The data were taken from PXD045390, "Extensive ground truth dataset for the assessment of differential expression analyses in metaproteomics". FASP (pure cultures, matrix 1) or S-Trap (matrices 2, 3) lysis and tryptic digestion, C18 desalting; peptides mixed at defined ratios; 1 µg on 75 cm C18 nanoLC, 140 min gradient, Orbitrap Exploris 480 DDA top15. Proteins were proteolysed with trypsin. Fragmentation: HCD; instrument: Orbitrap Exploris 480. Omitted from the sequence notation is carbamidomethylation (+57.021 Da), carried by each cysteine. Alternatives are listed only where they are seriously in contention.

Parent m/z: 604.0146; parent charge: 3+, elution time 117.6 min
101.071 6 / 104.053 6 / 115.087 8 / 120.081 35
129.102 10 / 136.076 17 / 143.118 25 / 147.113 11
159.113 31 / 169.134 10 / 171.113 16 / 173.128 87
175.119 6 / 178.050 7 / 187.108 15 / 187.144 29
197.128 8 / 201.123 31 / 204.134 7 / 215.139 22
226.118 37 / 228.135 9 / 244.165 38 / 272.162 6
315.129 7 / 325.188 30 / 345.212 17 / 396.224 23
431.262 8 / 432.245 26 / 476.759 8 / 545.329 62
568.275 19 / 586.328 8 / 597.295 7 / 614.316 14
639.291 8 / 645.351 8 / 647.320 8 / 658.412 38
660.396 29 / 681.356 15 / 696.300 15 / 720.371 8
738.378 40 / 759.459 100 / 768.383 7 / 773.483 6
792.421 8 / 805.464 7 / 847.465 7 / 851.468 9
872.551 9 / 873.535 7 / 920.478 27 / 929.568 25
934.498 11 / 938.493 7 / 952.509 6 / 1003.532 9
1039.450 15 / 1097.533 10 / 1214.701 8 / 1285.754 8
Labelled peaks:
imm(Q): 101.071
y1-H2O+: 129.102
int(VA-CO): 143.118
y1+: 147.113
int(VA): 171.113
a2+: 173.128
int(IT-CO): 187.144
int(IT-H2O): 197.128
b2+: 201.123
int(IT): 215.139
int(PQ): 226.118
int(QV): 228.135
y2+: 244.165
int(GIT): 272.162
int(PQV): 325.188
y3+: 345.212
int(PQVA): 396.224
y4+: 432.245
y5+: 545.329
int(PQVAN(+0.98)G): 568.275
y6+: 658.412
y7+: 759.459
b8+: 768.383
y16++: 805.464
y8+: 872.551
b10-H2O+: 920.478
y9+: 929.568
b10+: 938.493
y12+: 1214.701
Rank 1: SIPQVAN(+0.98)GLGITILSTPK (prob. 95%)
Modifications: deamidation on N7 | Elemental formula: C81H140N20O26 | Calculated mass: 1809.0248 Da